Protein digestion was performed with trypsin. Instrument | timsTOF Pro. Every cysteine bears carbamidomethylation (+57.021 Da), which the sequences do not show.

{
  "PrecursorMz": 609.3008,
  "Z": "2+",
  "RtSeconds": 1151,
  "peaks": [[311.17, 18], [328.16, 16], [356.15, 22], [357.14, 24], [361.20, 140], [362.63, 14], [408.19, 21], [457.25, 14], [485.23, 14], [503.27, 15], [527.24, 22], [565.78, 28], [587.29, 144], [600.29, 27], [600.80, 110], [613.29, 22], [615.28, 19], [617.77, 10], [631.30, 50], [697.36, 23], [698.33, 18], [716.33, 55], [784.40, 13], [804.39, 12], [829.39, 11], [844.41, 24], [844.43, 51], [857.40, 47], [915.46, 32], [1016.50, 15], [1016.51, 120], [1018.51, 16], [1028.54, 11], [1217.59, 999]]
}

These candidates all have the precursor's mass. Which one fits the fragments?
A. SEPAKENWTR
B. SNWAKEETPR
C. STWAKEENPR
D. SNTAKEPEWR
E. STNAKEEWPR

D - SNTAKEPEWR. Compare the matched b and y ions: 1 for A, 5 for B, 1 for C, 9 for D and 6 for E.

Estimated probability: 0.99
What each peak is: 361.20 y2 | 587.29 y4 | 716.33 y5 | 844.43 y6 | 915.46 y7 | 1016.51 y8 | 565.78 y9++ | 631.30 b6 | 857.40 b8 | 698.33 y5-H2O | 356.15 b4-H2O | 357.14 b4-NH3 | 485.23 b5-NH3 | 613.29 b6-H2O | 600.29 precursor-H2O++ | 1217.59 precursor